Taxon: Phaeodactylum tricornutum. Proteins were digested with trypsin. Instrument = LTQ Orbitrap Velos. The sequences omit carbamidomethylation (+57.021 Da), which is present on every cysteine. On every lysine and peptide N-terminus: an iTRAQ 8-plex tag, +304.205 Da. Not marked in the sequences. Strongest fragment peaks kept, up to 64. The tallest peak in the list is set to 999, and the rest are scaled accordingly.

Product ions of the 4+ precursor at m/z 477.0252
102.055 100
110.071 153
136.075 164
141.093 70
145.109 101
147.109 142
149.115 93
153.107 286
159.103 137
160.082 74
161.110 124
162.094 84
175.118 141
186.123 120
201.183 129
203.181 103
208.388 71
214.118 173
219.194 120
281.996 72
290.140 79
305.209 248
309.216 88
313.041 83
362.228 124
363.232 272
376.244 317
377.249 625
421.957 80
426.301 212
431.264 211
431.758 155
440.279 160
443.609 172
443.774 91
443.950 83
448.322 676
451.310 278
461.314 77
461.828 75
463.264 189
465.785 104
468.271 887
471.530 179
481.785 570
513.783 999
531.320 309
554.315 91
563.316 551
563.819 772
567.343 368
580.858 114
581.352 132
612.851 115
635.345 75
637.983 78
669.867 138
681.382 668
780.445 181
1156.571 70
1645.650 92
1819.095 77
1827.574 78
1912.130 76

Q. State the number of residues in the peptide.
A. 12 residues in total.

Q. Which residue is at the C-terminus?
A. R, arginine.

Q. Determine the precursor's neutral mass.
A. 1904.072 Da, from (m/z − 1.00728) × 4.

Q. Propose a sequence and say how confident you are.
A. YVNVVTGM(ox)GGKR, 99%

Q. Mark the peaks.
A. y7²⁺ 513.78, b1 468.27, y8²⁺ iso1 563.82, b3 681.38, y7-CH4SO²⁺ 481.79, y8²⁺ 563.32, b2 567.34, y8-CH4SO²⁺ 531.32, tag ion 305.21, y6-CH4SO²⁺ 431.26, y6²⁺ 463.26, b4 780.45, immonium Y 136.08, a1 440.28, y1 175.12, y10²⁺ 669.87, y9²⁺ 612.85, y8-H2O²⁺ 554.32

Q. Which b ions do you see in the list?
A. b1, b2, b3 and b4.

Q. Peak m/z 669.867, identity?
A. For m/z 669.867, the assignment is y10²⁺: the last 10 residues (NVVTGMGGKR), charge 2+.

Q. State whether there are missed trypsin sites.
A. It contains 1, located after K11.